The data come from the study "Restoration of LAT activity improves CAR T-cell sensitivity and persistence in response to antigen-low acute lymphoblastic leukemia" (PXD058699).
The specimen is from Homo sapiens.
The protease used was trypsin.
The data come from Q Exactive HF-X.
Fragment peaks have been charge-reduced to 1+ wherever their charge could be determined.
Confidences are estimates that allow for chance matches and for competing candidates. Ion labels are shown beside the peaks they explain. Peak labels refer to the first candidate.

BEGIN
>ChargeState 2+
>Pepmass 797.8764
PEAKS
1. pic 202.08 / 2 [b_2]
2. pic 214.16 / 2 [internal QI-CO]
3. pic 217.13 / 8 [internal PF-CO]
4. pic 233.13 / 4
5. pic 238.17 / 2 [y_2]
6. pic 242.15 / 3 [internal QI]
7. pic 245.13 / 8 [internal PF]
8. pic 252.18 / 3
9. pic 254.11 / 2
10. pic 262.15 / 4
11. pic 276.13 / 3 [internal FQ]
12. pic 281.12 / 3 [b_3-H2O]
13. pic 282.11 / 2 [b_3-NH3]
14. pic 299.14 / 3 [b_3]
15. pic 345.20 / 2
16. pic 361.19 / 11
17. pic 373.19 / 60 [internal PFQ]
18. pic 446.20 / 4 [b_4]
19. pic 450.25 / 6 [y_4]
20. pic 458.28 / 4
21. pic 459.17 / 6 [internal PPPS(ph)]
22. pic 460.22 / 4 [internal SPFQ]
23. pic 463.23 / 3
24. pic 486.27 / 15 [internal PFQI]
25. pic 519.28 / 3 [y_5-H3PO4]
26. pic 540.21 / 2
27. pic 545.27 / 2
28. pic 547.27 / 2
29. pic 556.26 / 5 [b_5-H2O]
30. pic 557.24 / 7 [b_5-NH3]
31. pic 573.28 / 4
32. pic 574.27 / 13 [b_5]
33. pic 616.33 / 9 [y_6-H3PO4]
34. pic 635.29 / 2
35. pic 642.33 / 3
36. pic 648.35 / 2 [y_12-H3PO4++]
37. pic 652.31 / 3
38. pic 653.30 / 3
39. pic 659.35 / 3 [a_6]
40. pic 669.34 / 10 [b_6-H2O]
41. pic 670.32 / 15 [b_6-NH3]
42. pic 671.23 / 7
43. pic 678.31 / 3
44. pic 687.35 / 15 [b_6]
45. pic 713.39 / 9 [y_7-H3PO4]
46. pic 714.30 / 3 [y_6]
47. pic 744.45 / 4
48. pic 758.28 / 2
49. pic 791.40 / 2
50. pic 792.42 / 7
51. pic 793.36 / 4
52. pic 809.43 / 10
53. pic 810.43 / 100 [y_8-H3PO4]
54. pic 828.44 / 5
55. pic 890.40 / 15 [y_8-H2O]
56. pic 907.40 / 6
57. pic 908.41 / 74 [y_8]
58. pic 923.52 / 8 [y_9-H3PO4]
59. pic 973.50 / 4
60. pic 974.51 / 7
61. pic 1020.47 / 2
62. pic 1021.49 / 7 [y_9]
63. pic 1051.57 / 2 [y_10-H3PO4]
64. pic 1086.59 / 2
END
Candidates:
1. NSPFQIPPPS(ph)PDSK(+4) (prob. 99%)
PTMs: phosphorylation on S10 and a SILAC label on K14
Monoisotopic mass: 1593.7378 Da
Precursor mass error: +0.3 ppm
Share of listed intensity explained: 78%
Cleavages seen: 8 of 13
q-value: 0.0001
Observed mass: 1593.738 Da
Residues whose order the peaks leave open: N1-S2, P9-S10, P11-D12, S13-K14